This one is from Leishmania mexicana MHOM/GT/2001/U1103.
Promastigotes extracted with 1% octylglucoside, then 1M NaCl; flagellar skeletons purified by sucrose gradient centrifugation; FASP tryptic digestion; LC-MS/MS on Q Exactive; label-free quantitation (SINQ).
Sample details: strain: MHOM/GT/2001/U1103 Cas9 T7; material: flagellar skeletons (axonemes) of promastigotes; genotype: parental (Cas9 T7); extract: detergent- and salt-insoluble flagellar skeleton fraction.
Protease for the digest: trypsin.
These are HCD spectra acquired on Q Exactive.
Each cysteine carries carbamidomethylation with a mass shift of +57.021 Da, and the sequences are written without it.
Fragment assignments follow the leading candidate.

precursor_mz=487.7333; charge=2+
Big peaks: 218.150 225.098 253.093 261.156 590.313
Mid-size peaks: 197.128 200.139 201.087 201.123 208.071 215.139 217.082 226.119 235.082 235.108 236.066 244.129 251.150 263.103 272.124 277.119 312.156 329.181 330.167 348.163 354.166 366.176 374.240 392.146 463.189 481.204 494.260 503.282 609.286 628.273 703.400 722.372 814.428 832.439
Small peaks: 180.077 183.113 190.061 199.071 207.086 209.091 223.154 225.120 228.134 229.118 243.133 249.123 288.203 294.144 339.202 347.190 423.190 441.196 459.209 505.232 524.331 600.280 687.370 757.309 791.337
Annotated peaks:
m/z 218.150: y(2) +AK
m/z 347.190: y(3) +E
m/z 494.260: y(4) +F
m/z 609.286: y(5) +D
m/z 722.372: y(6) +I
m/z 253.093: b(2) +DH
m/z 366.176: b(3) +I
m/z 481.204: b(4) +D
m/z 628.273: b(5) +F
m/z 757.309: b(6) +E
m/z 200.139: y(2)-H2O
m/z 201.123: y(2)-NH3
m/z 329.181: y(3)-H2O
m/z 330.167: y(3)-NH3
m/z 235.082: b(2)-H2O
m/z 348.163: b(3)-H2O
m/z 463.189: b(4)-H2O
m/z 225.098: a(2)
m/z 600.280: a(5)
m/z 201.087: EA internal
m/z 223.154: HI-CO internal
m/z 229.118: ID internal
m/z 235.108: DF-CO internal
m/z 249.123: FE-CO internal
m/z 251.150: HI internal
m/z 263.103: DF internal
m/z 277.119: FE internal
m/z 392.146: DFE internal
m/z 505.232: IDFE internal
Interpretation: DHIDFEAK 0.99
Modifications: none
Calculated mass: 973.4505 Da
Precursor mass error: +1.6 ppm
Intensity explained: 55%
Bond coverage: 5 of 7
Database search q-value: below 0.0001
Measured neutral mass: 973.452 Da
Residues the ladder does not order: D1-H2, A7-K8
Looks chimeric with: AAEISELNK, 2+, precursor 487.76. Ions: y(2) 261.156, b(3) 272.124, y(3) 374.240, y(4) 503.282, y(5) 590.313, y(6) 703.400, y(7) 832.439